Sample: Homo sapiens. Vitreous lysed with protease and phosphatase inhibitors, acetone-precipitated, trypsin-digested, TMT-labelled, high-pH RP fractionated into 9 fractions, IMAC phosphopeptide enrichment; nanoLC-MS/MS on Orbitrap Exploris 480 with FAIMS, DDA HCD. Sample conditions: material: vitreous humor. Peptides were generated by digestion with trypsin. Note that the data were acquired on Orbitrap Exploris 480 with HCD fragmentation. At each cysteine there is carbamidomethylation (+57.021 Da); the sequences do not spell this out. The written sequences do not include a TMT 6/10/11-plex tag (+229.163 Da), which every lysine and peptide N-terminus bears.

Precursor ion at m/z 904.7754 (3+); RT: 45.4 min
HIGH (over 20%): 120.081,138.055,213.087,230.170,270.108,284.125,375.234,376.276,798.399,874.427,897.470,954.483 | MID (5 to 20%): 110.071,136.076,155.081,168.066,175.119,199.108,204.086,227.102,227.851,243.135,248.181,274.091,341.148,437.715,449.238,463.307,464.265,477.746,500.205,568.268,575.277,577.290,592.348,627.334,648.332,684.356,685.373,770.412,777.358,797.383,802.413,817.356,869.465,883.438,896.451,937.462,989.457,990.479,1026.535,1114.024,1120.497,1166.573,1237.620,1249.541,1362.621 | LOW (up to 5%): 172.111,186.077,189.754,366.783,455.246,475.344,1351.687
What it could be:
#1 YAYGNVGPDALIEMDPEASDLSR, very high
PTMs: only the fixed ones | Molecular formula: C115[13C]4H183N28[15N]O41S | Cleavages seen: 18 of 22 | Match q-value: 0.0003 | Neutral mass: 2711.304 Da | Specificity: one end was not made by the enzyme
Fragment assignments:
874.427  y8
897.470  b6
798.399  b5
954.483  b7
230.170  cleaved tag
213.087  int PD
270.108  int GPD
375.234  y3
284.125  int PDA
627.334  b3
1249.541  y11
1362.621  y12
648.332  y6
989.457  y9
684.356  b4
175.119  y1
1166.573  b9
136.076  Y immonium
227.102  int PE
1120.497  y10
1237.620  b10
243.135  int IE
341.148  int GPDA
937.462  b7-NH3
777.358  y7
577.290  y5
155.081  int GP
464.265  b2
437.715  y8 2+
199.108  int PE-CO